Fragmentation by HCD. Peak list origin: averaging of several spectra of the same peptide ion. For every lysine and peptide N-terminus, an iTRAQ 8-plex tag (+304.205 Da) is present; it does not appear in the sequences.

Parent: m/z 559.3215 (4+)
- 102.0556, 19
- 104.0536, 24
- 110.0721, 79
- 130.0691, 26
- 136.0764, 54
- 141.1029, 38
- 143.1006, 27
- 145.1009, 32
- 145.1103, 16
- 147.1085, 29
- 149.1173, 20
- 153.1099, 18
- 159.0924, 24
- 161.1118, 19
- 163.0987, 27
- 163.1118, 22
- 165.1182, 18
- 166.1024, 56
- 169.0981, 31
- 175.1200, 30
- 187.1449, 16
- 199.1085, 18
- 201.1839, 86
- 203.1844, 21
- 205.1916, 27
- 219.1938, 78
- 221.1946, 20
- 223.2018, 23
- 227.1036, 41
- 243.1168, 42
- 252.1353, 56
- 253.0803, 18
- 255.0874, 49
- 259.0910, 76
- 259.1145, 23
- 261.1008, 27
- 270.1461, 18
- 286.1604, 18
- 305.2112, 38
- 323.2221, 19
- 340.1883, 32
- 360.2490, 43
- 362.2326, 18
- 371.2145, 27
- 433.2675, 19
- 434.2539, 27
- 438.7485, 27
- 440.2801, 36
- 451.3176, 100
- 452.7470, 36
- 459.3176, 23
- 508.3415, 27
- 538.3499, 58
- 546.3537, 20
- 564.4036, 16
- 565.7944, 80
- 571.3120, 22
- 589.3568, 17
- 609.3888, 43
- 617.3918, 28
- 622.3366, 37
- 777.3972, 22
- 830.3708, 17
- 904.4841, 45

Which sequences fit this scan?
  EHLGYPELPATIASK (near certain)

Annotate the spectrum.
451.3176: y1, 565.7944: b7++, 110.0721: Imm-H, 538.3499: y2, 252.1353: internal PAT-H2O, 136.0764: Imm-Y, 904.4841: b5, 609.3888: y3, 305.2112: cleaved tag, 622.3366: b8++, 452.7470: b5++, 340.1883: internal PEL, 434.2539: b1, 371.2145: b4++, 571.3120: b2, 102.0556: Imm-E, 286.1604: b2++, 270.1461: internal PAT

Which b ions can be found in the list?
b1, b2, b4, b5, b7 and b8.